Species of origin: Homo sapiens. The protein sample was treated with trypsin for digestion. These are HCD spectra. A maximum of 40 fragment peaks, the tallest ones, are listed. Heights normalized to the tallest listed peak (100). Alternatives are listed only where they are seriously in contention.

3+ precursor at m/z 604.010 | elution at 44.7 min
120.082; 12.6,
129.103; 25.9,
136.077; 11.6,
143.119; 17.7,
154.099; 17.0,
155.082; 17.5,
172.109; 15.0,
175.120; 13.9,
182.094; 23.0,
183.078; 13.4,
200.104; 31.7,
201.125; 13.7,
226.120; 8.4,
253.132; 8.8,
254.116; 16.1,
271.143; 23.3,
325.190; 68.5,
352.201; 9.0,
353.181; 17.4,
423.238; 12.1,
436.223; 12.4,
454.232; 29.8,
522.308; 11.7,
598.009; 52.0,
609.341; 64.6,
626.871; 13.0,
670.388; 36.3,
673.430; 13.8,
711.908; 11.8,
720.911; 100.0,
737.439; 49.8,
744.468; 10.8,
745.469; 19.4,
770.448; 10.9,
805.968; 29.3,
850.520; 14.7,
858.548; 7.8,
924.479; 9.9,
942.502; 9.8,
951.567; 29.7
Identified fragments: 175.120 [y1 +R]; 423.238 [y3 +FT]; 522.308 [y4 +V]; 609.341 [y5 +S]; 737.439 [y6 +K]; 850.520 [y7 +I]; 951.567 [y8 +T]; 626.871 [y11^2 +TSL]; 670.388 [y12^2 +S]; 720.911 [y13^2 +T]; 770.448 [y14^2 +V]; 805.968 [y15^2 +A]; 200.104 [b2 +QA]; 271.143 [b3 +A]; 711.908 [y13-H2O^2]; 182.094 [b2-H2O]; 183.078 [b2-NH3]; 253.132 [b3-H2O]; 254.116 [b3-NH3]; 352.201 [b4-H2O]; 353.181 [b4-NH3]; 454.232 [b5-NH3]; 942.502 [b10-H2O]; 172.109 [a2]; 598.009 [precursor-H2O^3]; 201.125 [internal VT]; 120.082 [imm F]
Peptide: QAAVTSTSLTIKSVFTR
Match probability: 99%
Alternative assignments: none found
Formula: C79H136N22O26; Calculated mass: 1808.9996 Da; Intensity explained: 74%; Backbone bonds with an ion: 12 of 16; Protein match: B-cell receptor CD22 (CD22, P20273); Protein positions: 185-201; Species: Homo sapiens; Order not fixed by the main ion series: Q1-A2, T7-L9, F15-T16